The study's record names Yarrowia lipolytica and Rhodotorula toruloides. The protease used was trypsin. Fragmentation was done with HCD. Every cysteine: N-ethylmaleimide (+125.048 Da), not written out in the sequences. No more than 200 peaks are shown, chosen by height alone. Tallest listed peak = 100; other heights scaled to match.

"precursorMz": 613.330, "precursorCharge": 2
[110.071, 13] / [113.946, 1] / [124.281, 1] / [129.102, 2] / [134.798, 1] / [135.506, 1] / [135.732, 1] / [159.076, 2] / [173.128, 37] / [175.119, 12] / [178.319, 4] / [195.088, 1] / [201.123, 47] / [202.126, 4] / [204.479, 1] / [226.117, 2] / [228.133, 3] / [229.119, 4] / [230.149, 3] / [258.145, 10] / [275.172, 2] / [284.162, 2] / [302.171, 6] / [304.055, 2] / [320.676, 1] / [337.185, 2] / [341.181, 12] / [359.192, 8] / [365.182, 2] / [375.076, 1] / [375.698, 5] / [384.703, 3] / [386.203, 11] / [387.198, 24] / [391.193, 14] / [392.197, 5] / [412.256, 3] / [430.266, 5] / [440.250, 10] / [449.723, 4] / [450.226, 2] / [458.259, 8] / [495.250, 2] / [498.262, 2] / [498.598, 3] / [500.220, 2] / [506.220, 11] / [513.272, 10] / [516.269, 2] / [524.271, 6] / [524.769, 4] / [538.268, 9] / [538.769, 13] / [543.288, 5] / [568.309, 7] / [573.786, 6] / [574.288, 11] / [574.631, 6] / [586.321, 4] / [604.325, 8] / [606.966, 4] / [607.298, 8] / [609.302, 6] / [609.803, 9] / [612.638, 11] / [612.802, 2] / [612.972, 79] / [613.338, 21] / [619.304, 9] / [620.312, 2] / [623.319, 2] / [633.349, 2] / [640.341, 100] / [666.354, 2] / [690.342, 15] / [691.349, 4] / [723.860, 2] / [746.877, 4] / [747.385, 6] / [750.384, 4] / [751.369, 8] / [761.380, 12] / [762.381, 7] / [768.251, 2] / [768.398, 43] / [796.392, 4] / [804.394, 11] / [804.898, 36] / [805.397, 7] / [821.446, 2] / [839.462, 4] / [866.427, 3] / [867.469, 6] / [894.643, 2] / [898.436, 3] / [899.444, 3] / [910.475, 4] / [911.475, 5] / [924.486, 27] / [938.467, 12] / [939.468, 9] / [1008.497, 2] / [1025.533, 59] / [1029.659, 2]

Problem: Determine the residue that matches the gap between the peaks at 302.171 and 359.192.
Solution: They sit 57.021 apart, and that matches glycine (G) (residue mass 57.021).

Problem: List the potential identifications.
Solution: TVTGVQPGVPDR, probability 99%

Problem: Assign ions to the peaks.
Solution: internal TG 159.076 | a2 173.128 | y1 175.119 | b2 201.123 | b2 M+1 202.126 | internal QP 226.117 | internal VQ 228.133 | internal VTG 258.145 | b3-H2O 284.162 | b3 302.171 | y6^2 320.676 | b4-H2O 341.181 | b4 359.192 | y7-H2O^2 375.698 | y7^2 384.703 | internal TGVQ 386.203 | y3 387.198 | a5 430.266 | b5-H2O 440.250 | b5 458.259 | y10^2 513.272 | y5 543.288 | b6-H2O 568.309 | b6 586.321 | prec-H2O^2 604.325 | y6-NH3 623.319 | y6 640.341 | y7-H2O 750.384 | y7-NH3 751.369 | y7 768.398 | b9-H2O 821.446 | b9 839.462 | y8 867.469 | y9 924.486 | y10 1025.533

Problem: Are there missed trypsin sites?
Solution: Zero missed sites.

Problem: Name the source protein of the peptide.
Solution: RHTO0S07e05600g1_1 (RHTO0S_07e05600g, A0A061AZE2, Rhodotorula toruloides), residues 735 to 746; it is shared, with other genes numbering 2.

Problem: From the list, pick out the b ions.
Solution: b2, b3, b4, b5, b6 and b9.